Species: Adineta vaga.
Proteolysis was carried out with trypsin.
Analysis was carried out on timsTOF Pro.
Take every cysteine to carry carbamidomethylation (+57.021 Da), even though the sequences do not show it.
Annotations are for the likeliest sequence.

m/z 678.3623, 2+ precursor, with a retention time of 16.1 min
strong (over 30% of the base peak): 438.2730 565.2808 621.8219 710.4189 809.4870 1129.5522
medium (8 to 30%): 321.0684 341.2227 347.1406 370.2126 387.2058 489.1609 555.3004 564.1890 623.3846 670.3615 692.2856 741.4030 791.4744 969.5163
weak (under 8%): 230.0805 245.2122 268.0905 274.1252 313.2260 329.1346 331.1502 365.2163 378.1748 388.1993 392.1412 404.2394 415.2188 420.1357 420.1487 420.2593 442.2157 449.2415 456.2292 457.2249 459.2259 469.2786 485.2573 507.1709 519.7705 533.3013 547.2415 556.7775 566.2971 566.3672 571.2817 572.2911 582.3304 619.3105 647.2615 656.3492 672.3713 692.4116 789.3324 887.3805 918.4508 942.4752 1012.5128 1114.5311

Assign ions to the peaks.
341.22 [y3 +PPK]; 438.27 [y4 +P]; 566.37 [y5 +K]; 623.38 [y6 +G]; 710.42 [y7 +S]; 809.49 [y8 +V]; 969.52 [y9 +C]; 485.26 [y9(2+)]; 1129.55 [y10 +C]; 565.28 [y10(2+)]; 621.82 [y11(2+) +I]; 387.21 [b3 +LIC]; 547.24 [b4 +C]; 918.45 [b8]; 556.78 [b10(2+) +PP]; 420.26 [y4-H2O]; 692.41 [y7-H2O]; 791.47 [y8-H2O]; 321.07 [internal CC]; 347.14 [internal CVS]; 420.14 [internal CCV]; 507.17 [internal CCVS]

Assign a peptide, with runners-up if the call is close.
LICCVSGKPPPK
Assignment confidence: secure

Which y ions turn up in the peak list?
y3, y4, y5, y6, y7, y8, y9, y10 and y11.

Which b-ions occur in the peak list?
b3, b4, b8 and b10.

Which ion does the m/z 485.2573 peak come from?
The peak at m/z 485.2573 comes from y9(2+), that is, the last 9 residues (CVSGKPPPK), charge 2+.

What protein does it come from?
non-specific serine/threonine protein kinase (BJG266_LOCUS27653, A0A815TFI9, Adineta steineri), residues 4263 to 4274; the same sequence is also encoded elsewhere (other genes: 12).